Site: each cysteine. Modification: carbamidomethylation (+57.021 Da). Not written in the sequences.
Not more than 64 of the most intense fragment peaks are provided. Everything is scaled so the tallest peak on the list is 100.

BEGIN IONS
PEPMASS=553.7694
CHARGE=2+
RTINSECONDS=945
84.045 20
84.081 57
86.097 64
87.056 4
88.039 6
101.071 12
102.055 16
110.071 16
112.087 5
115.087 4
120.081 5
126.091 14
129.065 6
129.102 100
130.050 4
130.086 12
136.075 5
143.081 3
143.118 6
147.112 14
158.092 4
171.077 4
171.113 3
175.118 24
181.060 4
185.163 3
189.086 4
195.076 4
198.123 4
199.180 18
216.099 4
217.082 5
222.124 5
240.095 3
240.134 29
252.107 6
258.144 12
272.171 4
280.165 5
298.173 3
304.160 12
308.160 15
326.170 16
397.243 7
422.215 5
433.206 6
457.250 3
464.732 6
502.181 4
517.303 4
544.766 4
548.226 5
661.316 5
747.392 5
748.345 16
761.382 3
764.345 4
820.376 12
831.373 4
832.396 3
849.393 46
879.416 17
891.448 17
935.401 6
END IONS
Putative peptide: EKTSLDEER
Confidence: secure
PTMs: none
Calculated monoisotopic mass: 1105.5251 Da
Precursor mass error: -0.8 ppm
Explained intensity: 44%
Cleavages seen: 7 of 8
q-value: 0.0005
Protein match: Large ribosomal subunit protein mL45 (MEDL_25032, A0A8S3RR35)
Location: 73-81
Species: Mytilus edulis
Neutral mass: 1105.524 Da
Stretches of unproven order: E1-K2
Peak assignments:
- immonium L/I, 86.097
- immonium K-NH3, 84.081
- y7, 849.393
- b2-H2O, 240.134
- y1, 175.118
- immonium E-H2O, 84.045
- a1, 102.055
- y6, 748.345
- b2, 258.144
- y2, 304.160
- y3, 433.206
- immonium D, 88.039
- immonium R-NH3, 112.087
- y5, 661.316
- y4, 548.226
- y1-NH3, 158.092
- precursor-H2O^2, 544.766

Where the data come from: Sample: Mytilus edulis. Experimental condition: material: digestive gland mitochondria; extract: phosphoprotein enrichment; treatment: hypoxia-reoxygenation (10 min anoxia, 15 min reoxygenation). The protein sample was treated with trypsin for digestion. Measured on Q Exactive.